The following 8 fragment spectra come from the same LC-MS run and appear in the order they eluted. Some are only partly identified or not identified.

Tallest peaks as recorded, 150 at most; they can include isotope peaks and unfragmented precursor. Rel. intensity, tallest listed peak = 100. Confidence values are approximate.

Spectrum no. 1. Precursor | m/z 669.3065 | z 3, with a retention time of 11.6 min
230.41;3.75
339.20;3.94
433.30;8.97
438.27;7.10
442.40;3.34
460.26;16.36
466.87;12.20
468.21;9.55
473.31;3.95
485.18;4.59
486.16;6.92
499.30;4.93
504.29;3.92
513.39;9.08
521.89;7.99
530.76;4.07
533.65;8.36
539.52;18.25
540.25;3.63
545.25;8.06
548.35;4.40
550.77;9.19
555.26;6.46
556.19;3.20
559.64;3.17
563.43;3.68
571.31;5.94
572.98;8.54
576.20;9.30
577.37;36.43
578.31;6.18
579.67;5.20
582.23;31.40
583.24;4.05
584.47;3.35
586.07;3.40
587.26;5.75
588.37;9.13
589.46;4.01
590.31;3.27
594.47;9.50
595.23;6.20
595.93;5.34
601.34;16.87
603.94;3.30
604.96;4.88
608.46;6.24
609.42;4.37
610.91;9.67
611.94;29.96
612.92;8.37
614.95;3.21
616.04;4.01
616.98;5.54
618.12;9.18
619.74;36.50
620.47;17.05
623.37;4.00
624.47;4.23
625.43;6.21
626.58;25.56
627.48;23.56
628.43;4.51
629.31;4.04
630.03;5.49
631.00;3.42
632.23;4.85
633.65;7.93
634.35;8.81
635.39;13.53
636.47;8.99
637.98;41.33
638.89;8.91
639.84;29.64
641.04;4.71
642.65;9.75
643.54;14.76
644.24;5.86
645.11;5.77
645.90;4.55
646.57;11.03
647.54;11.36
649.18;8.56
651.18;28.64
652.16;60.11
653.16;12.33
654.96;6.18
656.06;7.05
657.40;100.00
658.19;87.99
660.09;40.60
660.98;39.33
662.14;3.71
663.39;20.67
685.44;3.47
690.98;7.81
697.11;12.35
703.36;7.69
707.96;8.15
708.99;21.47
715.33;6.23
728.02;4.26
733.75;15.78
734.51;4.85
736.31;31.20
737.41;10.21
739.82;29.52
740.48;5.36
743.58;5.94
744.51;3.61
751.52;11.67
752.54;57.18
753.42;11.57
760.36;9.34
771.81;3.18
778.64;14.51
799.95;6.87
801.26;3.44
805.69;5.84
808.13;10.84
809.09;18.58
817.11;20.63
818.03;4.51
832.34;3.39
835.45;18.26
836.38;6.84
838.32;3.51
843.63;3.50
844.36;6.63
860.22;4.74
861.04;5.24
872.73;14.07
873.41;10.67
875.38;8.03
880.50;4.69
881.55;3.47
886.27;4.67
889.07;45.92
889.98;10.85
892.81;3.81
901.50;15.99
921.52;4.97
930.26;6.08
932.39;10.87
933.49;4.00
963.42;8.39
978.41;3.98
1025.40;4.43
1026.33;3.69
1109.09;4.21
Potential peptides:
* QTGSESAASSHQVTSN(+0.98)NTAK (favoured, 65%)
* QTGSESAASSHQVTSNN(+0.98)TAK (outside chance, 30%)
Localization is not certain.
Fragment assignments (best match): y4 at 433.30; y5 at 548.35; y10(2+) at 550.77; b12-H2O(2+) at 577.37; y11(2+) at 594.47; y6 at 635.39; y12(2+) at 637.98; precursor-H2O(3+) at 663.39; y14(2+) at 708.99; y7 at 736.31; y7 iso1 at 737.41; y15(2+) at 752.54; y16(2+) at 817.11; y8 at 835.45; y8 iso1 at 836.38; y18(2+) at 889.07; y9 at 963.42

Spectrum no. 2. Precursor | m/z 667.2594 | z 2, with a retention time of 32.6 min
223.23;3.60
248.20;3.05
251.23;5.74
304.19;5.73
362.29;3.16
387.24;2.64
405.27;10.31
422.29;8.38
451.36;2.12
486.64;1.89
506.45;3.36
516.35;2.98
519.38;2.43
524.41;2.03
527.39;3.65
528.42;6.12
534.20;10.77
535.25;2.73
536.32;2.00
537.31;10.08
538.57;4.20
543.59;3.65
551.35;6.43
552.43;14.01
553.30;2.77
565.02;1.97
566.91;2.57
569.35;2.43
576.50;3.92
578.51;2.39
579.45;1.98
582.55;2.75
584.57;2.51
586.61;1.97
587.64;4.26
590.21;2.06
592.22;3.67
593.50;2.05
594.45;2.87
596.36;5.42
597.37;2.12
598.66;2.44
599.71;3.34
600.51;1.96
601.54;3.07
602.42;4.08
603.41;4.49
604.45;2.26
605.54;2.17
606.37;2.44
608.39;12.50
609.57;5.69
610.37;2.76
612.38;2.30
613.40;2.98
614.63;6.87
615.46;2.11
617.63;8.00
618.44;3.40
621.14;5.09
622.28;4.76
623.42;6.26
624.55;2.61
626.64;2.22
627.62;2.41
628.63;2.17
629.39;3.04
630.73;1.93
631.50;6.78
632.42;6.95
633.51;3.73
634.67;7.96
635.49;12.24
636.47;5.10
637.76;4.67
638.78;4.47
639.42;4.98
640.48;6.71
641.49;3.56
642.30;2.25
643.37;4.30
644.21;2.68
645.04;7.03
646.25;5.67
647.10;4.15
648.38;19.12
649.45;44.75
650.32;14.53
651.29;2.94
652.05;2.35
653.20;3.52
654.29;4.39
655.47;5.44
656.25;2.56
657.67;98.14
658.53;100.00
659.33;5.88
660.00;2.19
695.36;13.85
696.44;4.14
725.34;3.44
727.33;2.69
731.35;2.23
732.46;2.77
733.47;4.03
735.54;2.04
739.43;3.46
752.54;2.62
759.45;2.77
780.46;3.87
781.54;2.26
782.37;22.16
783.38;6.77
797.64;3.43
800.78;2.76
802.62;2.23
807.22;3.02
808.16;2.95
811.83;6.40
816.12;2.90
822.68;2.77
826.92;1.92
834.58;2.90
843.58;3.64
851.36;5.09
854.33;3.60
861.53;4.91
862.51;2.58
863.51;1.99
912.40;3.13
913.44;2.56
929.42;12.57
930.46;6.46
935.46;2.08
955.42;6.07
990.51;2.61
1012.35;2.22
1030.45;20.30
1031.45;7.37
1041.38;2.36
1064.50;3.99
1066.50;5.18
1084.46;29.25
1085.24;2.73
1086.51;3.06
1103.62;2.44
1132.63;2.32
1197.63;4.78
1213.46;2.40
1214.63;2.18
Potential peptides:
* C(+71.04)ETFSSADSC(+57.02)R (favoured, 75%)
Fragment assignments: b2 at 304.19; b3-H2O at 387.24; b3 at 405.27; y3 at 422.29; b4-H2O at 534.20; b4-H2O iso1 at 535.25; y4 at 537.31; b4 at 552.43; b4 iso1 at 553.30; y5 at 608.39; y5 iso1 at 609.57; b5 at 639.42; precursor-H2O(2+) at 658.53; y6 at 695.36; y6 iso1 at 696.44; y7 at 782.37; y7 iso1 at 783.38; y8 at 929.42; y8 iso1 at 930.46; y9 at 1030.45; y9 iso1 at 1031.45

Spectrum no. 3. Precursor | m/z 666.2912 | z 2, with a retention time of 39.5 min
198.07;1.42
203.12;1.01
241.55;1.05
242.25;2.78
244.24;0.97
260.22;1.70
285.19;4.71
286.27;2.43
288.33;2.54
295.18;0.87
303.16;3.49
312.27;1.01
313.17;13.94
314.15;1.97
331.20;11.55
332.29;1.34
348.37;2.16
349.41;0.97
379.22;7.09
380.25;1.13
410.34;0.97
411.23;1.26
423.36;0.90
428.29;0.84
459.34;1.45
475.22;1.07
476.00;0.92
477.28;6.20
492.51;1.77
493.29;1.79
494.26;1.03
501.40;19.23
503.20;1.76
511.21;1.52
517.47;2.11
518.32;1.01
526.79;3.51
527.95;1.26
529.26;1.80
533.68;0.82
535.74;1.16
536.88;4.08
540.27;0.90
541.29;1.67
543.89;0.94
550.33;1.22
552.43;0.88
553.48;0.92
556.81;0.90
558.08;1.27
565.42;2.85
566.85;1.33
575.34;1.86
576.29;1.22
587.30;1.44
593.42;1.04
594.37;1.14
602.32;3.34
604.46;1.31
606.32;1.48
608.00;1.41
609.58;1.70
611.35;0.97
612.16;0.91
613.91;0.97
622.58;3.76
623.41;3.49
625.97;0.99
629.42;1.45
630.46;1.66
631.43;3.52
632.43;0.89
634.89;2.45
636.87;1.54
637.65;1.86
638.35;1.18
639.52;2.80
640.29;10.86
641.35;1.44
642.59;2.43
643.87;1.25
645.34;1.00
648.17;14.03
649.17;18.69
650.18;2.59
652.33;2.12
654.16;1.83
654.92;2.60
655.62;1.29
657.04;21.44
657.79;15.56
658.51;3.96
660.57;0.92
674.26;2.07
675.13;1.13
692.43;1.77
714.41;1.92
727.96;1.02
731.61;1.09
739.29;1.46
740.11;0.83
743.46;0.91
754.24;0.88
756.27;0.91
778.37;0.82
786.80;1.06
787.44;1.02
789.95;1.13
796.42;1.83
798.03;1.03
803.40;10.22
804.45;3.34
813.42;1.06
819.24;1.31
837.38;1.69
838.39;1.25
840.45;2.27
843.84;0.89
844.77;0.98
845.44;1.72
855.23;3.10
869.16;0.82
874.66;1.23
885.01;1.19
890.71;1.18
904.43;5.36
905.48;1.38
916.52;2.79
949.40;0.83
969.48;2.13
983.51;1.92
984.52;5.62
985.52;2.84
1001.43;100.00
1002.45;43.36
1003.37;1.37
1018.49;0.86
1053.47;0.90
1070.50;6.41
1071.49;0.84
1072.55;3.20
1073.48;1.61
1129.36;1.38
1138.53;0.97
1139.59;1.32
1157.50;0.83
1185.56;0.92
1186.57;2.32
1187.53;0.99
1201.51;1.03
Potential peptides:
* SN(+0.98)GAPTYYESNK (secure, 98%)
Calculated mass: 1330.5677 Da
Explained intensity: 52%
Backbone bonds with an ion: 8 of 11
Fragment assignments: b3-H2O at 242.25; a4 at 303.16; b4-H2O at 313.17; b4 at 331.20; y3 at 348.37; y4 at 477.28; y8(2+) at 501.40; y9(2+) at 536.88; y10(2+) at 565.42; y5 at 640.29; y5 iso1 at 641.35; precursor-H2O(2+) at 657.04; b7-H2O at 674.26; b7-H2O iso1 at 675.13; y6 at 803.40; y6 iso1 at 804.45; y7 at 904.43; y7 iso1 at 905.48; y8 at 1001.43; y8 iso1 at 1002.45; y9 at 1072.55; y9 iso1 at 1073.48

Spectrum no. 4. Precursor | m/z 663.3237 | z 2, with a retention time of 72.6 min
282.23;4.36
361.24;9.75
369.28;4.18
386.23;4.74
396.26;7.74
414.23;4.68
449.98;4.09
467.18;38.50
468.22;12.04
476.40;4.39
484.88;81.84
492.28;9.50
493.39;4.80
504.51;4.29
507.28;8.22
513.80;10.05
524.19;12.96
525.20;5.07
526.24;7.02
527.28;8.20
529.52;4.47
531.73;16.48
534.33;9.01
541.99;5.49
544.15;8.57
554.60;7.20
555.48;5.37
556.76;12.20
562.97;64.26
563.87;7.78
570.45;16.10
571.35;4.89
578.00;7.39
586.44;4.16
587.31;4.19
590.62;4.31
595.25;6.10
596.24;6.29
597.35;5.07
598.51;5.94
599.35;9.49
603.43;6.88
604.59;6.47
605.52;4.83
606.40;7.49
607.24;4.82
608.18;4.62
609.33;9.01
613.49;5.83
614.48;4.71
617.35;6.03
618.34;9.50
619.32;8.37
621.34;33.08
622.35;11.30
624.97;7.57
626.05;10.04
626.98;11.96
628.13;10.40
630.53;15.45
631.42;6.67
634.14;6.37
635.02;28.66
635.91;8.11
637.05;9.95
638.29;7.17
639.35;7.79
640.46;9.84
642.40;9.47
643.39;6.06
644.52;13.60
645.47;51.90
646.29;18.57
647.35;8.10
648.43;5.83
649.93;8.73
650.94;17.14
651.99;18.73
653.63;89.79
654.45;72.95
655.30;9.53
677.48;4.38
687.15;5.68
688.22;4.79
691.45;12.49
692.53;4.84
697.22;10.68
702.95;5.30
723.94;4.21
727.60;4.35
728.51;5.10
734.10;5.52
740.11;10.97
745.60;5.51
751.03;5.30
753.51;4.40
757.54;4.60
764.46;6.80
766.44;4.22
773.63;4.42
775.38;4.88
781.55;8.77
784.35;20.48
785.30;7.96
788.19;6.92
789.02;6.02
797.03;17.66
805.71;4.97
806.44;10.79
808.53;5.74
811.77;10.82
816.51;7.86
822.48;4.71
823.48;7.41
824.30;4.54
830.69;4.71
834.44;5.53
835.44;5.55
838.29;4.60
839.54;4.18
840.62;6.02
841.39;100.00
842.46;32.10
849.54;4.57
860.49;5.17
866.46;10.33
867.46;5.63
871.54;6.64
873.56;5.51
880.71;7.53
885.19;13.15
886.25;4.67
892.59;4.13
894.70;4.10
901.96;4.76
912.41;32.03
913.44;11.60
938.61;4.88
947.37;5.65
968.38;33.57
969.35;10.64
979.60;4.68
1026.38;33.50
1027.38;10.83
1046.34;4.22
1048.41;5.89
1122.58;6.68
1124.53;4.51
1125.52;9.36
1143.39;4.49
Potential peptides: no peptide assigned

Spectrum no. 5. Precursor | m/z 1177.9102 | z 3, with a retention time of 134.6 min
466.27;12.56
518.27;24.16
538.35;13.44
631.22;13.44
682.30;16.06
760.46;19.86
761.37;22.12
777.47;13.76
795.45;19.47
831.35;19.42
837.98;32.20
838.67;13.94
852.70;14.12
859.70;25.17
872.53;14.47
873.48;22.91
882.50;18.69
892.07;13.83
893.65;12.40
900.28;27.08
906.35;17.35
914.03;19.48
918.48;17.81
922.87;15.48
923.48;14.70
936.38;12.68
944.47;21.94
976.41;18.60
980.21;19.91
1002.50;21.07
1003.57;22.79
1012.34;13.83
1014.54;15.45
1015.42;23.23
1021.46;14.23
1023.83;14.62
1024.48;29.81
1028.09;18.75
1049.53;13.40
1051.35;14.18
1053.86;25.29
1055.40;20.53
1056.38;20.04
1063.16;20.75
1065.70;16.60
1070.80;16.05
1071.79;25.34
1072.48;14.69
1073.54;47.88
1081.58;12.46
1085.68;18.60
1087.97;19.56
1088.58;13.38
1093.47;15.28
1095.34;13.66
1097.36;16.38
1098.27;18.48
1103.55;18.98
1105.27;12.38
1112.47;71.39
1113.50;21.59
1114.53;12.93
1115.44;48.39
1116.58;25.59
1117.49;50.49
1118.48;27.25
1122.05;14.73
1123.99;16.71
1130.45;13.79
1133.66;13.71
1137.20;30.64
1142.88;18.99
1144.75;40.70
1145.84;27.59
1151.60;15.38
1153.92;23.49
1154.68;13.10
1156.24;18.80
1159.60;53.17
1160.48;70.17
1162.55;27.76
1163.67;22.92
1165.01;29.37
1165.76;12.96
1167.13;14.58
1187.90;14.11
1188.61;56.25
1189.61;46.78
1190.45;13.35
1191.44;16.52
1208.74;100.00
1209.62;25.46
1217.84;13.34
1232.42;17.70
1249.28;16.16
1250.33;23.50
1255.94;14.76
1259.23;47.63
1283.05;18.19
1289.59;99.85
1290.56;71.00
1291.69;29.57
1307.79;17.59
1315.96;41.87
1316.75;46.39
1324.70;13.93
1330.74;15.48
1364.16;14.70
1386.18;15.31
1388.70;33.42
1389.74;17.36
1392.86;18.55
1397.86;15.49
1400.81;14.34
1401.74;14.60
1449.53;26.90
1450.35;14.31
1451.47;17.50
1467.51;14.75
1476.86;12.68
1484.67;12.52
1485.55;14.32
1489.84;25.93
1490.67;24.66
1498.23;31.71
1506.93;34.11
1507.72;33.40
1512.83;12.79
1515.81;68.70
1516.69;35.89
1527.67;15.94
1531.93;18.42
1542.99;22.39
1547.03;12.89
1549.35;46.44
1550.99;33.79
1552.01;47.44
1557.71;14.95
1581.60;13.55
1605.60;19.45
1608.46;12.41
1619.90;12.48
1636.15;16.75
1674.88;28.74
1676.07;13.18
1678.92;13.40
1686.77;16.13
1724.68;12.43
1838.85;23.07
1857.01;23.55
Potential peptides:
* TSQIANGGGINTGPSQSN(+0.98)GIGQTVTADEIELTLER at M+2 (favoured, 65%)
* TSQIAN(+0.98)GGGINTGPSQSNGIGQTVTADEIELTLER at M+2 (outside chance, 20%)
Fragment assignments (best match): y4 at 518.27; y5 at 631.22; y6 at 760.46; y15(2+) at 837.98; y7 at 873.48; y17(2+) at 922.87; y8 at 1002.50; y20(2+) at 1087.97; y9 at 1117.49; y9 iso1 at 1118.48; y10 at 1188.61; y10 iso1 at 1189.61; y23(2+) at 1208.74; y24(2+) at 1259.23; y11 at 1289.59; y11 iso1 at 1290.56; y25(2+) at 1315.96; y12 at 1388.70; y12 iso1 at 1389.74; y13 at 1489.84; y13 iso1 at 1490.67; b31(2+) at 1506.93; y31(2+) at 1550.99; y15 at 1674.88; y15 iso1 at 1676.07

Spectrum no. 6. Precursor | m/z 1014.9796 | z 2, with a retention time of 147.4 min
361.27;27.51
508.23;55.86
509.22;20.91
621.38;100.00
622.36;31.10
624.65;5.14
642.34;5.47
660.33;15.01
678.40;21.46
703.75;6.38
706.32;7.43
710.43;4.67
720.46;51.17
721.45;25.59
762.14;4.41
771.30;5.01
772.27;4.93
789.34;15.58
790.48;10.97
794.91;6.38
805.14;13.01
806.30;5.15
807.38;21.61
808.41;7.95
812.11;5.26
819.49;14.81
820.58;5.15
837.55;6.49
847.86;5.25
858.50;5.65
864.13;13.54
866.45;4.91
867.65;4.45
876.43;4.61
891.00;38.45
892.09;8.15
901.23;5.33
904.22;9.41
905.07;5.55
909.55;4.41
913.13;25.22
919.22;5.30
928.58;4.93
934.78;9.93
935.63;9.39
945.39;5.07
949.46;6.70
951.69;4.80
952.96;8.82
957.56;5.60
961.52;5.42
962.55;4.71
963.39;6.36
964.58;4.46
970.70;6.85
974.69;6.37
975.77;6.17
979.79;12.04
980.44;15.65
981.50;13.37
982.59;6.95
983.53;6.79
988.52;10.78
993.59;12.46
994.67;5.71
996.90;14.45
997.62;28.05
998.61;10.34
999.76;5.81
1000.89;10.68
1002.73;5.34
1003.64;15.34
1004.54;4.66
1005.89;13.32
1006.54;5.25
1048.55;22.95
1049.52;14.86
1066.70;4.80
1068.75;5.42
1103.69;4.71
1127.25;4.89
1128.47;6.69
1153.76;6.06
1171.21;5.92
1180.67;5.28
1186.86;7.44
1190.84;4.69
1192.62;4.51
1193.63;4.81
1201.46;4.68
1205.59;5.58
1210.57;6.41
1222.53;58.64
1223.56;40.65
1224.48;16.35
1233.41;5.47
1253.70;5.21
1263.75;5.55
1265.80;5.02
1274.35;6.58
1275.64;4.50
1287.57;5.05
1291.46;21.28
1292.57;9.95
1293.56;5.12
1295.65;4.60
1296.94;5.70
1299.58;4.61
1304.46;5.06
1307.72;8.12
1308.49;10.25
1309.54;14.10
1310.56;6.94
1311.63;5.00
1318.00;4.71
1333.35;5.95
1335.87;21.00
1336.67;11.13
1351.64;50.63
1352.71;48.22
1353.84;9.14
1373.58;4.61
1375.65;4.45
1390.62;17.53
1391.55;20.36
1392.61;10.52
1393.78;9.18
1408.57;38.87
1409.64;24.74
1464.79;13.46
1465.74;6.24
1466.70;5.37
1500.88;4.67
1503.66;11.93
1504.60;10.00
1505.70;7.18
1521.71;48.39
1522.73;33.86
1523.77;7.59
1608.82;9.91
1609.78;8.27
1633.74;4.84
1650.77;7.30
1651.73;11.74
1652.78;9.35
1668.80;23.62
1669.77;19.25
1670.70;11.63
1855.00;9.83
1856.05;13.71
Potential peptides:
* GFTDSGLEC(+71.04)NDVVLFWR (probable, 90%)
Calculated mass: 2027.9411 Da
Explained intensity: 57%
Backbone bonds with an ion: 11 of 16
Fragment assignments: y2 at 361.27; b5 or y3 at 508.23; y4 at 621.38; y4 iso1 at 622.36; b7-H2O at 660.33; b7 at 678.40; y5 at 720.46; y5 iso1 at 721.45; b8-H2O at 789.34; y13(2+) at 805.14; b8 at 807.38; b8 iso1 at 808.41; y6 at 819.49; y6 iso1 at 820.58; y15(2+) at 913.13; b9-H2O at 963.39; b9-H2O iso1 at 964.58; precursor-H2O(2+) at 1005.89; y8 at 1048.55; y8 iso1 at 1049.52; y9-NH3 at 1205.59; b11 at 1210.57; y9 at 1222.53; y9 iso1 at 1223.56; b12-H2O at 1291.46; b12 at 1309.54; b12 iso1 at 1310.56; y10 at 1351.64; y10 iso1 at 1352.71; b13-H2O at 1390.62; b13-NH3 at 1391.55; b13-NH3 iso1 at 1392.61; b13 at 1408.57; b13 iso1 at 1409.64; y11 at 1464.79; y11 iso1 at 1465.74; b14-H2O at 1503.66; b14-H2O iso1 at 1504.60; y12 or b14 at 1521.71; y13 at 1608.82; y13 iso1 at 1609.78; b15-H2O at 1650.77; b15-NH3 at 1651.73; b15-NH3 iso1 at 1652.78; b15 at 1668.80; b15 iso1 at 1669.77; b16 at 1855.00; b16 iso1 at 1856.05

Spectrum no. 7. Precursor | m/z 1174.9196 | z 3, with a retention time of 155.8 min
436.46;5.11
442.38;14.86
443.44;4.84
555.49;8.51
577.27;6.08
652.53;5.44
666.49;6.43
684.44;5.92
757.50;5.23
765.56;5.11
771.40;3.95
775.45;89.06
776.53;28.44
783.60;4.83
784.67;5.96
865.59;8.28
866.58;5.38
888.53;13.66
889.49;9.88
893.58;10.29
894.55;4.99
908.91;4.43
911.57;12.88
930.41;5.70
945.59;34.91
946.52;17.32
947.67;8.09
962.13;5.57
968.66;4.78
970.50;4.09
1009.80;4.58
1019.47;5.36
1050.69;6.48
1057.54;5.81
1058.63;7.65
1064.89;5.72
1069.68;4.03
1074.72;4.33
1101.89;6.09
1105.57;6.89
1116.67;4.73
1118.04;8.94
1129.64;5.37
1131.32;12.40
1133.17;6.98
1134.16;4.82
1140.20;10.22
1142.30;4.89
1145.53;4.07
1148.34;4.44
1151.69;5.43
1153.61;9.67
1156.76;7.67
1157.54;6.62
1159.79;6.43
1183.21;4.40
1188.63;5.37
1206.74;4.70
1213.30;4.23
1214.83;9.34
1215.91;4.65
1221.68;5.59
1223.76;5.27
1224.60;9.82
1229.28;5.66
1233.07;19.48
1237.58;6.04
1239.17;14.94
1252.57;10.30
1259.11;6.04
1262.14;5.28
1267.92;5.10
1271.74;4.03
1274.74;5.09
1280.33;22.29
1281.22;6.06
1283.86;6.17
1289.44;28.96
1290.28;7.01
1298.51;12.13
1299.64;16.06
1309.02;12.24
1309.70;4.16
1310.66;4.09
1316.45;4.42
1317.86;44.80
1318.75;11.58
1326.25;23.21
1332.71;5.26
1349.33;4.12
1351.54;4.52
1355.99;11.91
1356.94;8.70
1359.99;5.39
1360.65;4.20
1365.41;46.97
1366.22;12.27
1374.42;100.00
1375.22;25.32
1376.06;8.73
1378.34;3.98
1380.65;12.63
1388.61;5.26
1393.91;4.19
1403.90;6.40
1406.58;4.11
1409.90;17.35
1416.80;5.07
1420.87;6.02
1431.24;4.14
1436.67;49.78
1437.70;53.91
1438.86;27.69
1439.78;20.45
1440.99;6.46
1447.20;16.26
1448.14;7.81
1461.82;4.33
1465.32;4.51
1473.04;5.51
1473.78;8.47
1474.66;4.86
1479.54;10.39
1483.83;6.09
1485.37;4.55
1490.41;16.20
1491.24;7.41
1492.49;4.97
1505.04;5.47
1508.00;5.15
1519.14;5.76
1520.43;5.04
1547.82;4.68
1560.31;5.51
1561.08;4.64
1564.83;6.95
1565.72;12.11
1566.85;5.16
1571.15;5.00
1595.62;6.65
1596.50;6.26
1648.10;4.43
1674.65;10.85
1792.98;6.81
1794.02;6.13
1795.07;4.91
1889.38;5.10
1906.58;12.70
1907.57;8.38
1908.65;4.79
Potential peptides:
* TVIEAMGAVFGGTQSLHTN(+0.98)SFDEALGLPTPFSAR (uncertain, 60%)
* TVIEAMGAVFGGTQ(+0.98)SLHTNSFDEALGLPTPFSAR (outside chance, 15%)
* TVIEAMGAVFGGTQSLHTNSFDEALGLPTPFSAR at M+1 (outside chance, 10%)
Deamidation and a 13C precursor both add about 1 Da.
Fragment assignments (best match): y5 at 577.27; y7 at 775.45; y7 iso1 at 776.53; y8 at 888.53; y8 iso1 at 889.49; y9 at 945.59; y9 iso1 at 946.52; b10 at 1019.47; y11 at 1129.64; b24(2+) at 1233.07; y24(2+) at 1252.57; b26(2+) or y25-NH3(2+) at 1317.86; y25(2+) at 1326.25; b27(2+) at 1374.42; b29(2+) at 1473.78; b33(2+) at 1674.65

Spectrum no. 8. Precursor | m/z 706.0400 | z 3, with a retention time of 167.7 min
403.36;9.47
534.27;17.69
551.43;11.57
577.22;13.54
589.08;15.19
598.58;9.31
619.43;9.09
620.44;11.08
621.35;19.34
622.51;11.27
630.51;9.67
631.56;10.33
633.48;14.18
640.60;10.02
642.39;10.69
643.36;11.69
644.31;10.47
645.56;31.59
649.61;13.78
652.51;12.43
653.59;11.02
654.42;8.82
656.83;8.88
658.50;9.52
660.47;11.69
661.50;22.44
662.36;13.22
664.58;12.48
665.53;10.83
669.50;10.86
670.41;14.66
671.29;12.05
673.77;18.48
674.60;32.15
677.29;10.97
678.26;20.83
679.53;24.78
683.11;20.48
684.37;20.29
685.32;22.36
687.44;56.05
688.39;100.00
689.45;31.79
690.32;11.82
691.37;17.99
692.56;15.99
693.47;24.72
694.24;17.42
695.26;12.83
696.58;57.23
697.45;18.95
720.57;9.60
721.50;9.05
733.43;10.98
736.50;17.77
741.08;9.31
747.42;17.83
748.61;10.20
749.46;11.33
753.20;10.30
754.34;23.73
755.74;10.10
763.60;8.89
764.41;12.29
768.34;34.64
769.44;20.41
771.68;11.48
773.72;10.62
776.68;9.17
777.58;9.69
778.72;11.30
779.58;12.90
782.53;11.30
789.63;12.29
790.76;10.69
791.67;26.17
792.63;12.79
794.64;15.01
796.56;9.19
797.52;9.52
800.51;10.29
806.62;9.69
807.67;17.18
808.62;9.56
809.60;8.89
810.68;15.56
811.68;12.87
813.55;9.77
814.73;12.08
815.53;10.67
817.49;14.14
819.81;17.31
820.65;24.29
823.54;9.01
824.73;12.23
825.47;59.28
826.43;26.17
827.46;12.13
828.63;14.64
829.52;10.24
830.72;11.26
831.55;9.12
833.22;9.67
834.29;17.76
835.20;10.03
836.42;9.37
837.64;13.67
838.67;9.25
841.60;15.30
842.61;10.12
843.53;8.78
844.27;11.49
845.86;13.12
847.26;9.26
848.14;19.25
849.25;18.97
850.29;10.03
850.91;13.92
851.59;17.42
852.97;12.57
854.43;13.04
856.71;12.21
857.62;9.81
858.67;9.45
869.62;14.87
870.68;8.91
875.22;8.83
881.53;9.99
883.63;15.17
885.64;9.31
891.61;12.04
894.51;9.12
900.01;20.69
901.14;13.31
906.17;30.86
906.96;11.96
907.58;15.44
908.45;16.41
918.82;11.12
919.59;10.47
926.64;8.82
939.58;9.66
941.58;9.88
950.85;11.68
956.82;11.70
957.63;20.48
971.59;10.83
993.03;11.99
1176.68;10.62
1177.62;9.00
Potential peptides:
* ITIIGGSSFATAGIGFSMVER at M+2 (favoured, 80%)
Fragment assignments: y3 at 403.36; y4 at 534.27; y5 at 621.35; b7 at 642.39; b14(2+) at 645.56; y6 at 768.34; y6 iso1 at 769.44; y7 at 825.47; y7 iso1 at 826.43; y17(2+) at 837.64; b19(2+) at 906.17; b13 at 1176.68; b13 iso1 at 1177.62

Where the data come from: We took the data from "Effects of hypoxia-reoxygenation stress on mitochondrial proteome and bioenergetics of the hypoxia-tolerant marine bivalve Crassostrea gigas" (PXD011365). Species sampled: Magallana gigas. The sample: material: gill mitochondria; extract: phosphoprotein-enriched mitochondrial proteins. Proteins were subjected to digestion with trypsin. Peptides were fragmented with CID. MS2 resolution: low (0.5 m/z tolerance).